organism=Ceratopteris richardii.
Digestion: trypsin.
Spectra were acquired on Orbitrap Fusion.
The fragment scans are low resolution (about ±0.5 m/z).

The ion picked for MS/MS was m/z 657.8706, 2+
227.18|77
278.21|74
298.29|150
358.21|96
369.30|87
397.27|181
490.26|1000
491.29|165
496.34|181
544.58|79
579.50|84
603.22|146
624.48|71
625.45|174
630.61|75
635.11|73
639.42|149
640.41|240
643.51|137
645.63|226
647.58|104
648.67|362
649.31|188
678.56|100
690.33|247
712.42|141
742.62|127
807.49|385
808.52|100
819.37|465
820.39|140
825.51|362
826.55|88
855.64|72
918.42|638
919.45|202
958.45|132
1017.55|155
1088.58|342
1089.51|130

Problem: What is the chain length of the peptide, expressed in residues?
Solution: A total of 12 residues.

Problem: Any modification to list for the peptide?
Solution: None.

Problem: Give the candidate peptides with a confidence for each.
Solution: LLAVVESIPDMK
P(correct): 0.99

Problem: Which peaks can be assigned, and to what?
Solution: 227.18 -> b2, 278.21 -> y2, 298.29 -> b3, 369.30 -> a4, 397.27 -> b4, 490.26 -> y4, 491.29 -> y4 iso1, 496.34 -> b5, 544.58 -> y10++, 603.22 -> y5, 625.45 -> b6, 648.67 -> prec-H2O++, 690.33 -> y6, 712.42 -> b7, 807.49 -> b8-H2O, 808.52 -> b8-H2O iso1, 819.37 -> y7, 820.39 -> y7 iso1, 825.51 -> b8, 826.55 -> b8 iso1, 918.42 -> y8, 919.45 -> y8 iso1, 1017.55 -> y9, 1088.58 -> y10, 1089.51 -> y10 iso1

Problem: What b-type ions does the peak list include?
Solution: b2, b3, b4, b5, b6, b7 and b8.

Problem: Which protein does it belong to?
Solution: 60S ribosomal protein L6 (KP509_29G021300, A0A8T2R777), residues 199 to 210.